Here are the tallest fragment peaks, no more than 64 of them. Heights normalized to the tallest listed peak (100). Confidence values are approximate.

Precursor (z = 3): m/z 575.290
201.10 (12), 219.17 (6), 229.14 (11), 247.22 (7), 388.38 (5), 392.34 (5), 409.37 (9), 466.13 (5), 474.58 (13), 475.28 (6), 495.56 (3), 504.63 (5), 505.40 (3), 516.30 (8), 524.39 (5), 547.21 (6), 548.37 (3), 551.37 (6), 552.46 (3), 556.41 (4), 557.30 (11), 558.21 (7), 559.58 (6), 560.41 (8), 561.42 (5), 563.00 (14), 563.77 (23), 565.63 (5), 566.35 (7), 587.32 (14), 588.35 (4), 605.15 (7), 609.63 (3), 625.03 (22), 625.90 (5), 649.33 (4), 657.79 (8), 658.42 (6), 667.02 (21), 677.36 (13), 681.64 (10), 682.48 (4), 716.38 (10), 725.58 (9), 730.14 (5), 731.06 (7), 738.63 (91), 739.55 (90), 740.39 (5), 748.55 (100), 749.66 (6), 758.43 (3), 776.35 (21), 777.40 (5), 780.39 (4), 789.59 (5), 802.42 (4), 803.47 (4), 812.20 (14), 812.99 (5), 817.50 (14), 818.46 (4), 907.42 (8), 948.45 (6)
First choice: DLYDGLVMTEAQLQK (99%)
Modified residues: none
Monoisotopic mass: 1722.8498 Da
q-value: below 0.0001
Order taken from the database: D1-L2, D4-L6, Q14-K15
Peaks accounted for:
201.10 12 a2
219.17 6 n/a
229.14 11 b2
247.22 7 n/a
388.38 5 y3
392.34 5 n/a
409.37 9 y7++
466.13 5 n/a
474.58 13 y8++
475.28 6 n/a
495.56 3 n/a
504.63 5 n/a
505.40 3 n/a
516.30 8 y4
524.39 5 y9++
547.21 6 n/a
548.37 3 n/a
551.37 6 n/a
552.46 3 n/a
556.41 4 n/a
557.30 11 n/a
558.21 7 n/a
559.58 6 n/a
560.41 8 b10-H2O++
561.42 5 n/a
563.00 14 n/a
563.77 23 n/a
565.63 5 n/a
566.35 7 n/a
587.32 14 y5
588.35 4 y5 M+1
605.15 7 n/a
609.63 3 n/a
625.03 22 n/a
625.90 5 n/a
649.33 4 a6
657.79 8 y12-H2O++
658.42 6 n/a
667.02 21 y12++
677.36 13 b6
681.64 10 n/a
682.48 4 n/a
716.38 10 y6
725.58 9 b13++
730.14 5 n/a
731.06 7 n/a
738.63 91 n/a
739.55 90 n/a
740.39 5 n/a
748.55 100 y13++
749.66 6 n/a
758.43 3 n/a
776.35 21 b7
777.40 5 b7 M+1
780.39 4 n/a
789.59 5 n/a
802.42 4 n/a
803.47 4 n/a
812.20 14 n/a
812.99 5 n/a
817.50 14 y7
818.46 4 y7 M+1
907.42 8 b8
948.45 6 y8

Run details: The sample originates from Magallana gigas. Experimental condition: material: gill mitochondria; extract: phosphoprotein-enriched mitochondrial proteins. enzyme=trypsin. Low-resolution MS/MS; allow 0.5 m/z on fragment masses.